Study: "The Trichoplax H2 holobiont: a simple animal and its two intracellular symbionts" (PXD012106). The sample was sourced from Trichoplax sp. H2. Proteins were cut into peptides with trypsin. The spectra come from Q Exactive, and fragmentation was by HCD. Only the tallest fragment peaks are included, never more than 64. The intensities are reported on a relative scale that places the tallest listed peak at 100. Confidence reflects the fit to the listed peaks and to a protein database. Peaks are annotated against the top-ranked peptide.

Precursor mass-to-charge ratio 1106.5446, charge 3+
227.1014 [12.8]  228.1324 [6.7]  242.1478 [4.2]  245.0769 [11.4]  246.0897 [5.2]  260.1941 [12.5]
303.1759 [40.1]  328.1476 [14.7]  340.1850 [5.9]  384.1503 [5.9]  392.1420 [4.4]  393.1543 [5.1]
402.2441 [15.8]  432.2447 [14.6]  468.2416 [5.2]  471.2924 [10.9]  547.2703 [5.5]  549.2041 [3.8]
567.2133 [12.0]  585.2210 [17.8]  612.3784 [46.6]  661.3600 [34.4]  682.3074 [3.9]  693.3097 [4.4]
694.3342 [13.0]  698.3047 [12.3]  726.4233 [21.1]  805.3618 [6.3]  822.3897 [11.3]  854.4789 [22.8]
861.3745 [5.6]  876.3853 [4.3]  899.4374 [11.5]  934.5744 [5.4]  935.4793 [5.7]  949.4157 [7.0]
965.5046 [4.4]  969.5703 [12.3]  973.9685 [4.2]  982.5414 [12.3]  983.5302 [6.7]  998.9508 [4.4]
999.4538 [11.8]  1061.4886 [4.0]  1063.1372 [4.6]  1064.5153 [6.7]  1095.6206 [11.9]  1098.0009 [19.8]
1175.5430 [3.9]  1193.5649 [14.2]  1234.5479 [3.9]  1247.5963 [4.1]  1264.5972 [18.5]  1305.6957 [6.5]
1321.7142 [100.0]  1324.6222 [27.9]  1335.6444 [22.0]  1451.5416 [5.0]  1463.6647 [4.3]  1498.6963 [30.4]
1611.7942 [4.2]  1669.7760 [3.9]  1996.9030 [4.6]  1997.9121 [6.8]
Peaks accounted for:
y2 +QR: 303.1759
y3 +V: 402.2441
y5 +PL: 612.3784
y6 +N: 726.4233
y7 +Q: 854.4789
y8 +Q: 982.5414
y9 +L: 1095.6206
y11 +PE: 1321.7142
y11++: 661.3600
b8: 861.3745
b10 +SL: 1061.4886
b12 +SV: 1247.5963
b18: 1996.9030
b18++: 998.9508
y8-NH3: 965.5046
b16-H2O++: 876.3853
internal-PE: 227.1014
internal-NL: 228.1324
internal-LQ: 242.1478
internal-DE: 245.0769
internal-MN: 246.0897
internal-LPE: 340.1850
internal-DEF: 392.1420
internal-FMN: 393.1543
internal-PELQ: 468.2416
b18 isotope: 1997.9121
Putative peptide: KMDLDNSGSLSVDEFMNLPELQQNPLVQR
Estimated probability: 90%
Modified residues: none; Chemical formula: C141H229N39O49S2; Calculated monoisotopic mass: 3316.6068 Da; Intensity explained: 51%; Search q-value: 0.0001; Order not shown by the fragments: K1-G8, S9-L10, S11-V12, D13-L18, P19-E20, P25-L26, Q28-R29